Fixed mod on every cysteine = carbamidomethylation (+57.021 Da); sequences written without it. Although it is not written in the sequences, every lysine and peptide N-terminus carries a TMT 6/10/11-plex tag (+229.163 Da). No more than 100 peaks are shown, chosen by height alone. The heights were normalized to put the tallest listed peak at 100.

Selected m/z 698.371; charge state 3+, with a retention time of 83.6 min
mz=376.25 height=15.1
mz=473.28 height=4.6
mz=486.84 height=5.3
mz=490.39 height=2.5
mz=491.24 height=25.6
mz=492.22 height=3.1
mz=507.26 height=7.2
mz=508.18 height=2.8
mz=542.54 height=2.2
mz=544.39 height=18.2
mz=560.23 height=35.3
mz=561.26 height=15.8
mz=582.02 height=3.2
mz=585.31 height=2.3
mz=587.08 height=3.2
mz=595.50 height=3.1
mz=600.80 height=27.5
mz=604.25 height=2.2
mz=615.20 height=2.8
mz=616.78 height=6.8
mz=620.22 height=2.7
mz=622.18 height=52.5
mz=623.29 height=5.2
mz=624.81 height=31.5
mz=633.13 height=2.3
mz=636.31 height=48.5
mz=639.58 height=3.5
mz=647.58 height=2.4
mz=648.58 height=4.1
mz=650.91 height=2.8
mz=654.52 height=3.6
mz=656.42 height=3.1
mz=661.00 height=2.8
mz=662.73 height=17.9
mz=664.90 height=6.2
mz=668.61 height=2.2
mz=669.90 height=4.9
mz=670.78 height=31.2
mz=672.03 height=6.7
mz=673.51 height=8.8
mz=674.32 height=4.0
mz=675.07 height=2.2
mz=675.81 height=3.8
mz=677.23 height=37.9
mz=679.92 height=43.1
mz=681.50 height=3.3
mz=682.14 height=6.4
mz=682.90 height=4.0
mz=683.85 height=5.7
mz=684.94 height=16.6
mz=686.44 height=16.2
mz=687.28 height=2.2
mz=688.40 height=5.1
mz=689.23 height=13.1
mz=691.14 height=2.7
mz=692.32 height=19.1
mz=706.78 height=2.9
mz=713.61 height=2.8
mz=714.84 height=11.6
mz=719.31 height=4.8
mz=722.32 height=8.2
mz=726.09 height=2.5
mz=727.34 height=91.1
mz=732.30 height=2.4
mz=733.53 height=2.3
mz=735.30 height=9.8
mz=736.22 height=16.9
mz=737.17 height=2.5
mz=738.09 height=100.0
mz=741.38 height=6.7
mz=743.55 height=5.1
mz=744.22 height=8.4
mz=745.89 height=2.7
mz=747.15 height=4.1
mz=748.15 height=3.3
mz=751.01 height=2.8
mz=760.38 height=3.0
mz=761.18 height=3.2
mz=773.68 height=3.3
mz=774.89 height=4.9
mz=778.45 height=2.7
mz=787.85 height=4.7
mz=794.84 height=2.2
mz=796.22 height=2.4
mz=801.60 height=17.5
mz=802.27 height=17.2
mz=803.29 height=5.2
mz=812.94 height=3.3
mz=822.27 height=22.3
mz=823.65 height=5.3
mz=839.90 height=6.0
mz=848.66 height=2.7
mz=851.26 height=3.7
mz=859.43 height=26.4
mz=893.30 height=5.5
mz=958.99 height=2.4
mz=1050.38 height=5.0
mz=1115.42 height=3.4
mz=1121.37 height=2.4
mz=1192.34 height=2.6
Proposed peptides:
1. EEYHLADLASLMDK 99%
Modifications: only the fixed ones; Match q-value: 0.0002; Neutral mass: 2092.091 Da; Order not fixed by the main ion series: E1-Y3, H4-D7
Assignments:
mz,ion
376.25,y1
491.24,y2
622.18,y3
735.30,y4
822.27,y5
722.32,y11++
544.39,b7++
600.80,b8++
636.31,b9++
679.92,b10++
736.22,b11++
801.60,b12++
670.78,b10-H2O++
727.34,b11-H2O++
692.32,precursor-H2O+++
492.22,y2 13C

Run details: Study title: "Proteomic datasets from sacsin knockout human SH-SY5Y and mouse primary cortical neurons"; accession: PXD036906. The sample comes from Mus musculus. Proteins were subjected to digestion with trypsin. Peptides were fragmented with CID. Fragment tolerance: 0.5 m/z.